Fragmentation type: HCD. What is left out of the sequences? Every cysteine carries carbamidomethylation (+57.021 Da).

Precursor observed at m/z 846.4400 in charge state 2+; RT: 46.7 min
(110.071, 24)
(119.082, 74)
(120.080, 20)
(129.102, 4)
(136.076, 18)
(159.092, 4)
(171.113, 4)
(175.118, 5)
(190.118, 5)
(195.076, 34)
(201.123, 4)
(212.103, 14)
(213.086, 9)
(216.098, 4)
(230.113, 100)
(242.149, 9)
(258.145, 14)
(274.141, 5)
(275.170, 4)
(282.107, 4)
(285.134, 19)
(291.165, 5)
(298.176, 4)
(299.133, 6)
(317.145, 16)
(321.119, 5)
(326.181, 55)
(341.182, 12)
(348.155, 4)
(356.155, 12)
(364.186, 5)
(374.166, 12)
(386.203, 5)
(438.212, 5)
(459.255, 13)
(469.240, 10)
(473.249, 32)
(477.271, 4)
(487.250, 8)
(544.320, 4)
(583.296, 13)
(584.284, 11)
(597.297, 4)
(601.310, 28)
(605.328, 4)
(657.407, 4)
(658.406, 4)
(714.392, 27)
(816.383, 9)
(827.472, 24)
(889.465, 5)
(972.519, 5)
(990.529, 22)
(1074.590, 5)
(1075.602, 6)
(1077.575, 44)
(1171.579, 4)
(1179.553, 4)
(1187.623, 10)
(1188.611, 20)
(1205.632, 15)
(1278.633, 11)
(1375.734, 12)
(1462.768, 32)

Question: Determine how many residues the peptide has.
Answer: Its length is 15 residues.

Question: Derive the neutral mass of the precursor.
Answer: In daltons, 1690.865, from (m/z − 1.00728) × 2.

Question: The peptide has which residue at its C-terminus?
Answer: Leucine or isoleucine, L/I.

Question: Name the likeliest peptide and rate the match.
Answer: TQSGLQSYLLQFHGL
Probability correct: 99%

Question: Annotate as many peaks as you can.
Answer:
ion	m/z
y_3	326.181
y_4	473.249
y_5	601.310
y_6	714.392
y_7	827.472
y_9	1077.575
y_10	1205.632
y_12	1375.734
y_13	1462.768
b_2	230.113
b_3	317.145
b_4	374.166
b_5	487.250
y_2-H2O	171.113
y_5-NH3	584.284
y_10-H2O	1187.623
y_10-NH3	1188.611
b_2-H2O	212.103
b_2-NH3	213.086
b_3-H2O	299.133
b_4-H2O	356.155
b_5-H2O	469.240
b_6-H2O	597.297
a_5	459.255
QS internal	216.098
LQ internal	242.149
SGL internal	258.145
FH internal	285.134
SYL internal	364.186
QSGL internal	386.203
SYLL internal	477.271
imm(H)	110.071
imm(F)	120.080
imm(Y)	136.076

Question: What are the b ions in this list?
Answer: b2, b3, b4 and b5.

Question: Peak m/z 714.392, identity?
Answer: Ion y_6 is the peak at m/z 714.392: the last 6 residues (LQFHGL), charge 1+.